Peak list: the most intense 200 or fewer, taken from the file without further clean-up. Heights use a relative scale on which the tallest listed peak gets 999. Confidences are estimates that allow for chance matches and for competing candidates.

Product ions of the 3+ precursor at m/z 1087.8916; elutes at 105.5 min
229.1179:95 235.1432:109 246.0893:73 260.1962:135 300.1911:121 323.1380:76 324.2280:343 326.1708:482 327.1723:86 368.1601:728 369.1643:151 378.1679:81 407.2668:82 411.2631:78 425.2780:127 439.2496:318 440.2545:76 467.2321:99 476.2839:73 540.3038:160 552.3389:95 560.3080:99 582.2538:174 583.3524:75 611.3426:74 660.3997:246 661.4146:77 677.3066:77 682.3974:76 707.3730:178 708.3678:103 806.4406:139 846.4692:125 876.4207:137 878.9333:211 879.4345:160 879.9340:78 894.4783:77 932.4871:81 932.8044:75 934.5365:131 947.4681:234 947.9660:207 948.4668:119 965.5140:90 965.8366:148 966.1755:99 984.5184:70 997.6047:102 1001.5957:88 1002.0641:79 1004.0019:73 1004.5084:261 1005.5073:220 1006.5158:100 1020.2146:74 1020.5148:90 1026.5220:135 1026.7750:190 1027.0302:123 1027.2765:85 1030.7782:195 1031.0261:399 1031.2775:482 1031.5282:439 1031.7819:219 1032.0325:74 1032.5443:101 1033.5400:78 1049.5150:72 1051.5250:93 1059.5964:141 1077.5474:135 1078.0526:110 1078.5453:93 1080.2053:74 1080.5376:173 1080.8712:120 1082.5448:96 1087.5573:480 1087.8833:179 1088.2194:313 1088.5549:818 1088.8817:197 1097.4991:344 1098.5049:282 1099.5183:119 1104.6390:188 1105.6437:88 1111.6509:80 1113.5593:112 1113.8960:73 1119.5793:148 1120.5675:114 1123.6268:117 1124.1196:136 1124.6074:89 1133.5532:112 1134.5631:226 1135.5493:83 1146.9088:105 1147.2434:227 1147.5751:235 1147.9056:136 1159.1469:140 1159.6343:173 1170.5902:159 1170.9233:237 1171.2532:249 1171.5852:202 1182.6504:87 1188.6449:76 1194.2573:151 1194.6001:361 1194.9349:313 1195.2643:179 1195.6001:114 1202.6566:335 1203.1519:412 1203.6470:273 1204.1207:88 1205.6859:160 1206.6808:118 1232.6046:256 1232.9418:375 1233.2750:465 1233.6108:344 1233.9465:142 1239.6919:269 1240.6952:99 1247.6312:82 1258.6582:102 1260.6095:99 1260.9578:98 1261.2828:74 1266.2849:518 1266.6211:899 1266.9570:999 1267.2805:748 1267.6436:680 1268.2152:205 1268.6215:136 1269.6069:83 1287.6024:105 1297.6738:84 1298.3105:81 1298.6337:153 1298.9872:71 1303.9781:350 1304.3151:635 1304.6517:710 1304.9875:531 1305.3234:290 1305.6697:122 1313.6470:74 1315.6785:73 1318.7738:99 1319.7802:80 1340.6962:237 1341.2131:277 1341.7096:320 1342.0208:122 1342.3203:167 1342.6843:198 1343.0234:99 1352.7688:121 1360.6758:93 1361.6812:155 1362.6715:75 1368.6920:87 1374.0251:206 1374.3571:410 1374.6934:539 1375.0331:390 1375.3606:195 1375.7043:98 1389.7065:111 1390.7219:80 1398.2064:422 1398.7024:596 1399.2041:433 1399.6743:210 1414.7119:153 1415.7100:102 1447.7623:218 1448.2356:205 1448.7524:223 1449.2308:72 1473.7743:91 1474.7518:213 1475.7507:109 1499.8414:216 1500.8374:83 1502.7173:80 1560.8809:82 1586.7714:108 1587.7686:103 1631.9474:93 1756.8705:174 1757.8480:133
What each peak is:
* 260.1962 = y2 +IK
* 560.3080 = y5 +GNE
* 707.3730 = y6 +F
* 806.4406 = y7 +V
* 934.5365 = y8 +K
* 1104.6390 = y10 +GL
* 1205.6859 = y11 +T
* 1318.7738 = y12 +L
* 1560.8809 = y14 +LE
* 1631.9474 = y15 +A
* 1001.5957 = y18^2+ +LEK
* 1123.6268 = y20^2+ +ED
* 1159.1469 = y21^2+ +A
* 1202.6566 = y22^2+ +S
* 1340.6962 = y24^2+ +FE
* 1398.2064 = y25^2+ +D
* 1447.7623 = y26^2+ +V
* 368.1601 = b3 +FGY
* 467.2321 = b4 +V
* 582.2538 = b5 +D
* 1188.6449 = y11-NH3
* 1258.6582 = y23-NH3^2+
* 1389.7065 = y25-NH3^2+
* 1342.6843 = b24-H2O^2+
* 378.1679 = YVD internal
* 369.1643 = b3 isotope
* 1105.6437 = y10 isotope
* 1124.1196 = y20^2+ isotope
* 1203.1519 = y22^2+ isotope
* 1203.6470 = y22^2+ 2nd isotope
* 1206.6808 = y11 isotope
* 1319.7802 = y12 isotope
* 1398.7024 = y25^2+ isotope
* 1399.2041 = y25^2+ 2nd isotope
First choice: FGYVDFESAEDLEKALELTGLKVFGNEIK (99%)
Monoisotopic mass: 3260.6493 Da; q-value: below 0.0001; From protein: Nucleolin (NCL, P19338); Position in protein: 349-377; Organism: Homo sapiens; Measured neutral mass: 3260.653 Da; Stretches of unproven order: F1-Y3, F6-E7, E10-D11, L12-K14, L16-E17, G20-L21, G25-E27, I28-K29

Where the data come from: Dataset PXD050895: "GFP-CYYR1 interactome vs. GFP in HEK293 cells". Taxonomy: Homo sapiens. enzyme=trypsin. Data were collected with HCD fragmentation on Q Exactive HF-X.